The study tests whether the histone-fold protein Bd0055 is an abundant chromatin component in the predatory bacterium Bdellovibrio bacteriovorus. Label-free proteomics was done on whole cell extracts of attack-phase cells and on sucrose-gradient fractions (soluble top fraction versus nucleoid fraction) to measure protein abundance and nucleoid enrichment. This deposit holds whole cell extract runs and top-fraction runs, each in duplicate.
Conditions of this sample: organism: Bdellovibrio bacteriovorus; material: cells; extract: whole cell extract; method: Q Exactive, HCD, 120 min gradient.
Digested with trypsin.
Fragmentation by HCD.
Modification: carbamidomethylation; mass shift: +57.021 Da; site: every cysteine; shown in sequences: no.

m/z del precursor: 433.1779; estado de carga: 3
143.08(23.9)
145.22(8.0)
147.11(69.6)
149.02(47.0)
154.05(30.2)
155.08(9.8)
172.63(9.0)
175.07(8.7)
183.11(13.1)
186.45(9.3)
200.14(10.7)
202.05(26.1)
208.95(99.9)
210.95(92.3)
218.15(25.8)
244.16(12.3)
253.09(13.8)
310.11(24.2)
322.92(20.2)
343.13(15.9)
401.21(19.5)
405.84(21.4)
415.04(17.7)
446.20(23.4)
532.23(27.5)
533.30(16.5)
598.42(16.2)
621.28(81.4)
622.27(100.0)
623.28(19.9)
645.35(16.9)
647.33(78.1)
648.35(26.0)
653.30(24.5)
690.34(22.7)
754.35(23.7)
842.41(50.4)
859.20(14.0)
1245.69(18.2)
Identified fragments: y1 at 147.11, y7 2+ at 446.20, y9 2+ at 532.23, y5 at 653.30, y6-CH4SO at 690.34, y6 at 754.35
Possible identities: {"SM(+15.99)GDHTEM(+15.99)MVK": "about even, 50%", "SM(+15.99)GDHTEMM(+15.99)VK": "about even, 40%"}
Source protein: Acetyl-CoA acetyltransferase (B9G79_08785, A0A1Z3N869); Position in protein: 178-188; Taxon: Bdellovibrio bacteriovorus; Precursor neutral mass: 1296.512 Da